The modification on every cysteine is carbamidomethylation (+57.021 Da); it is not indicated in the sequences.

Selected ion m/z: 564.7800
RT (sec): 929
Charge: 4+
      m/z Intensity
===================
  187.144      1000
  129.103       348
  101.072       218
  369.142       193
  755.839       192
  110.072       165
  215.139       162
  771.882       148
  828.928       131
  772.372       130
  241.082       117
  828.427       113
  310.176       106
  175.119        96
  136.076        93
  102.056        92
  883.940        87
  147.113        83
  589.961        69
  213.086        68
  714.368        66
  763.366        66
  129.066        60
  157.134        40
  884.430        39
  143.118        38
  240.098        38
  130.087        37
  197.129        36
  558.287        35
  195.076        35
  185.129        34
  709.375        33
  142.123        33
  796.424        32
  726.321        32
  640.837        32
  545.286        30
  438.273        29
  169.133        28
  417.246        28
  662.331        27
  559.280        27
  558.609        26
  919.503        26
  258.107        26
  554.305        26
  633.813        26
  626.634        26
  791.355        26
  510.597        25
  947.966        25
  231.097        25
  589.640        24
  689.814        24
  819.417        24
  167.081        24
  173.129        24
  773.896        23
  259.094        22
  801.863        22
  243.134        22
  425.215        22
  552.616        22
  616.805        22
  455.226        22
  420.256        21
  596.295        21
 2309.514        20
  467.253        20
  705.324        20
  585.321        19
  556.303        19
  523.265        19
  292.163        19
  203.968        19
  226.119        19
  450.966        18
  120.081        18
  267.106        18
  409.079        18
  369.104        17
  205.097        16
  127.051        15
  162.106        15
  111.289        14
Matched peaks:
y1 +K 147.11
y2 +Y 310.18
y3 +K 438.27
y7 919.50
y9(2+) +HL 585.32
y12(2+) +DEE 771.88
y13(2+) +L 828.43
y13(3+) 552.62
b2 +TI 215.14
b6 714.37
y1-18 129.10
y1-17 130.09
y2-18 292.16
y10-18(2+) 640.84
y12-17(2+) 763.37
y13-18(2+) 819.42
y14-17(2+) 883.94
y15-18(2+) 947.97
b2-18 197.13
a2 187.14
int(EE-28) 231.10
int(EQ-18) 240.10
int(EE-18) 241.08
int(IE) 243.13
int(EQ) 258.11
int(EE) 259.09
Q immonium 101.07
E immonium 102.06
H immonium 110.07
Y immonium 136.08
y13(2+) M+1 828.93
Matches:
  TIEEQLDEEHLESHKKYK, 0.90
Mods: none | Molecular formula: C98H154N26O35 | Calculated monoisotopic mass: 2255.1070 Da | Error: -7.1 ppm | Explained intensity: 63% | Protein match: PALM2-AKAP2 fusion protein (PALM2AKAP2, Q9Y2D5) | Protein positions: 480-497 | Observed mass: 2255.091 Da | Order not shown by the fragments: T1-I2, E3-Q5, D7-E9, H10-L11, E12-K15

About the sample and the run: Sample origin: Homo sapiens. Sample details: material: peripheral blood mononuclear cells; treatment: inflammatory stimulation plus dexamethasone; extract: nuclear proteins; method: Q Exactive LC-MS/MS. The proteins underwent trypsin digestion. Which fragmentation method? HCD.